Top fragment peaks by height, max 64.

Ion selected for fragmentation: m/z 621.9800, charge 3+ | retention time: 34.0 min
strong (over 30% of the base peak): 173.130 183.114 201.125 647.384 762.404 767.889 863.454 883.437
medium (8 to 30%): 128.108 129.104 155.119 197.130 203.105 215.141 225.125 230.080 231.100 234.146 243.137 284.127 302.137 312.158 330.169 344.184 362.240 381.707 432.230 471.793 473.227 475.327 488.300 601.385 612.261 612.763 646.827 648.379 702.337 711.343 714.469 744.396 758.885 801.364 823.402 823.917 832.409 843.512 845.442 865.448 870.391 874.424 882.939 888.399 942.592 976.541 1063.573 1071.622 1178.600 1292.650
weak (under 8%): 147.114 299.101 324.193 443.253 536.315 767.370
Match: VTELENDSLTN(+0.98)GDLKSK
ID confidence: confident, 99%
PTMs: deamidation on N11; Precursor error: +3.9 ppm; Cleavages seen: 15 of 16; Taxon: Homo sapiens; Precursor neutral mass: 1862.918 Da
Ion assignments: 129.10 [y1-H2O] | 147.11 [y1] | 173.13 [a2] | 183.11 [b2-H2O] | 197.13 [internal-LT-H2O] | 201.13 [b2] | 203.11 [internal-TE-CO] | 215.14 [internal-LT] | 225.13 [internal-EL-H2O] | 230.08 [internal-ND] | 231.10 [internal-TE] | 234.15 [y2] | 243.14 [internal-EL] | 312.16 [b3-H2O] | 324.19 [y6++] | 330.17 [b3] | 344.18 [internal-TEL] | 362.24 [y3] | 381.71 [y7++] | 432.23 [y8++] | 443.25 [b4] | 473.23 [internal-TELE] | 475.33 [y4] | 646.83 [y12++] | 647.38 [y6] | 702.34 [y13-H2O++] | 711.34 [y13++] | 744.40 [y7-H2O] | 758.89 [y14-H2O++] | 762.40 [y7] | 767.89 [y14++] | 801.36 [b7] | 823.40 [y15-H2O++] | 832.41 [y15++] | 845.44 [y8-H2O] | 863.45 [y8] | 870.39 [b8-H2O] | 874.42 [y16-NH3++] | 882.94 [y16++] | 883.44 [y16++ 13C] | 888.40 [b8] | 976.54 [y9] | 1063.57 [y10] | 1178.60 [y11] | 1292.65 [y12]

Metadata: The sample is from Homo sapiens. The sample was digested using trypsin. Note that fragmentation was by HCD.